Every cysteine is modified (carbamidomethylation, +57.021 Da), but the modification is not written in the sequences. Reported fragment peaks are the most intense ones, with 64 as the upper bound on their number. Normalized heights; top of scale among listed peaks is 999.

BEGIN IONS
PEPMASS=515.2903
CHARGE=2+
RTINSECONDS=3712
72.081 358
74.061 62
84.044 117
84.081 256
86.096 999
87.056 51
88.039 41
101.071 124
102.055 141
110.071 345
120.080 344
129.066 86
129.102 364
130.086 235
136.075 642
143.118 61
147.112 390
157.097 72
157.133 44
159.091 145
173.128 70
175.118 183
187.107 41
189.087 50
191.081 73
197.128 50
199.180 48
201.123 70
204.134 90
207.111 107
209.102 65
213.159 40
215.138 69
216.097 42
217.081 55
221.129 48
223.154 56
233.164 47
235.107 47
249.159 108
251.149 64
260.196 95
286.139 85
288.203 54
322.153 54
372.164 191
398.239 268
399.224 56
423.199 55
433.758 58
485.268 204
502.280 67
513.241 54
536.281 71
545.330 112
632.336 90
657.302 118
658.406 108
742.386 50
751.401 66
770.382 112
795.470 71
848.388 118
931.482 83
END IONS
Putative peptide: YAHIGDIIK
Confidence in the match: secure
Precursor mass error: +0.5 ppm | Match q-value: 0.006 | Measured neutral mass: 1028.566 Da | Order not fixed by the main ion series: G5-D6
Interpreted peaks:
147.112 y1
260.196 y2
545.330 y5
658.406 y6
795.470 y7
398.239 y7²⁺
433.758 y8²⁺
235.107 b2
372.164 b3
657.302 b6
770.382 b7
129.102 y1-H2O
130.086 y1-NH3
207.111 a2
742.386 a7
209.102 int AH
223.154 int HI-CO
251.149 int HI
286.139 int IGD
399.224 int IGDI
423.199 int HIGD
84.081 K-NH3 immonium
86.096 L/I immonium
88.039 D immonium
110.071 H immonium
136.075 Y immonium

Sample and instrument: Metaproteomics of free-living bacterioplankton (0.2–3 µm) during a North Sea spring phytoplankton bloom, sampled at 7 am and 9 pm on three consecutive days to resolve semi-diurnal changes, plus single morning samples six days before and four days after to capture longer-term changes. Each filter was analysed in replicate by gel fractionation LC-MS/MS. The enzyme used for digestion was trypsin. Instrument: Q Exactive, HCD.